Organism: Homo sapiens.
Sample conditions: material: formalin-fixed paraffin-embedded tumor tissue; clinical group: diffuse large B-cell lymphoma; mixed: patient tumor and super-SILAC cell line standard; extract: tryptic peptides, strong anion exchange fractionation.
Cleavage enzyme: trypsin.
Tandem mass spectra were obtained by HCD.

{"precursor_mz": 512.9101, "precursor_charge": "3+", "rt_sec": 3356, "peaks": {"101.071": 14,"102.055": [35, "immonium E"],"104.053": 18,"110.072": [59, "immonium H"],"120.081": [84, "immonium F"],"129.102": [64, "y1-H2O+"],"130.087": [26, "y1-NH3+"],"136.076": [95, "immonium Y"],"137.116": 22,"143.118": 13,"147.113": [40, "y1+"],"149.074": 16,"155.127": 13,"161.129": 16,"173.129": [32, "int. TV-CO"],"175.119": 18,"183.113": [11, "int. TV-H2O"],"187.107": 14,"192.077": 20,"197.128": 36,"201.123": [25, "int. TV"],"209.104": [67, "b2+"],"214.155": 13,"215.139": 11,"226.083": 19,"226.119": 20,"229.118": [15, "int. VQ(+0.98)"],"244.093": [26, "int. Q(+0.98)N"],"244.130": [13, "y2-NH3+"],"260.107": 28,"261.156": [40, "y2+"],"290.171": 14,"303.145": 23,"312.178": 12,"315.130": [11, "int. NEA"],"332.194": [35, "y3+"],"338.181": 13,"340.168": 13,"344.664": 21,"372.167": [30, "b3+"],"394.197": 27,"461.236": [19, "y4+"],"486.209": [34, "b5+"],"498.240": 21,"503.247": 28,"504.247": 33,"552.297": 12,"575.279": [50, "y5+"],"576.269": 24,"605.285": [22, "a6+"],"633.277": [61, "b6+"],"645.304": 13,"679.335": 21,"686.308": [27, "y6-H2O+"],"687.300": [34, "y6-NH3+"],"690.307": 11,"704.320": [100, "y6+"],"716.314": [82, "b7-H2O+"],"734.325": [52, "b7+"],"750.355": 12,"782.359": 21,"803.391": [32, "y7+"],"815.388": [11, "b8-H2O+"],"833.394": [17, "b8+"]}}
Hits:
* AHYGGFTVQ(+0.98)NEANK (medium)
* AHYGGFTVQN(+0.98)EANK (very low)
Protein match: Fibrinogen beta chain (FGB, P02675); Protein positions: 354-367; Observed mass: 1535.708 Da